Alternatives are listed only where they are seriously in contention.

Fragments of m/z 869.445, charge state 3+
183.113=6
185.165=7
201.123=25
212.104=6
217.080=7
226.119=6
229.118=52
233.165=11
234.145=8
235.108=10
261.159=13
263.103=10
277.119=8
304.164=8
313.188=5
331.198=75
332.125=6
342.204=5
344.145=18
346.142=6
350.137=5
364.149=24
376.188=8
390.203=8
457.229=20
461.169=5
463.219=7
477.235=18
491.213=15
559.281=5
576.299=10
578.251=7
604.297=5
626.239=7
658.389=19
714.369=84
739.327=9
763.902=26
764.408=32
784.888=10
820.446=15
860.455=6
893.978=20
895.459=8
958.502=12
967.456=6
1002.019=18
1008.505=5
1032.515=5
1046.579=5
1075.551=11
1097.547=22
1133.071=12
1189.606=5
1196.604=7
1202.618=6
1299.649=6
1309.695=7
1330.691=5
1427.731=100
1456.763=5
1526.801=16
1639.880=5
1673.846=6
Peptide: IDIDFSEFIVPGAAVMREEGVPSK
Reliability: firm
Explained intensity: 82%
Bond coverage: 14 of 23
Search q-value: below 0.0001
Neutral mass: 2605.313 Da
Residues the ladder does not order: I1-D2, G12-A13, A14-V15, M16-V21, S23-K24
Fragment matches:
183.113=6 "unassigned"
185.165=7 "unassigned"
201.123=25 "a2"
212.104=6 "unassigned"
217.080=7 "int(SE)"
226.119=6 "int(PGA)"
229.118=52 "b2"
233.165=11 "int(FI-CO)"
234.145=8 "y2"
235.108=10 "int(FS)"
261.159=13 "int(FI)"
263.103=10 "int(DF)"
277.119=8 "int(EF)"
304.164=8 "unassigned"
313.188=5 "y3-H2O"
331.198=75 "y3"
332.125=6 "int(DFS-H2O)"
342.204=5 "b3"
344.145=18 "int(DID)"
346.142=6 "int(FSE-H2O)"
350.137=5 "int(DFS)"
364.149=24 "int(FSE)"
376.188=8 "int(IDF)"
390.203=8 "int(EFI)"
457.229=20 "b4"
461.169=5 "unassigned"
463.219=7 "int(IDFS)"
477.235=18 "int(SEFI)"
491.213=15 "int(DIDF)"
559.281=5 "unassigned"
576.299=10 "a5"
578.251=7 "unassigned"
604.297=5 "b5"
626.239=7 "unassigned"
658.389=19 "unassigned"
714.369=84 "y14++"
739.327=9 "unassigned"
763.902=26 "y15++"
764.408=32 "y15++ 13C"
784.888=10 "unassigned"
820.446=15 "y16++"
860.455=6 "unassigned"
893.978=20 "y17++"
895.459=8 "unassigned"
958.502=12 "y18++"
967.456=6 "unassigned"
1002.019=18 "y19++"
1008.505=5 "unassigned"
1032.515=5 "y9"
1046.579=5 "unassigned"
1075.551=11 "y20++"
1097.547=22 "unassigned"
1133.071=12 "y21++"
1189.606=5 "y22++"
1196.604=7 "unassigned"
1202.618=6 "y11"
1299.649=6 "unassigned"
1309.695=7 "unassigned"
1330.691=5 "y13"
1427.731=100 "y14"
1456.763=5 "unassigned"
1526.801=16 "y15"
1639.880=5 "y16"
1673.846=6 "unassigned"

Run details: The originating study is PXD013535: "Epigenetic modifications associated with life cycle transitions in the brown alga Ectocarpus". Organism of origin: Ectocarpus siliculosus. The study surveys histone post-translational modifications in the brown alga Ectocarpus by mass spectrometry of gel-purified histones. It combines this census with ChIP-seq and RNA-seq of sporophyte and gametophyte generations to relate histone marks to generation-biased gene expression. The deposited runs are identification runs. The sample: strain: Ec32; material: histones from isolated nuclei; extract: acid-extracted histones, SDS-PAGE gel band, protease digest. Protein digestion was performed with trypsin. The fragmentation method was HCD, and the measurements were made on Q Exactive HF-X.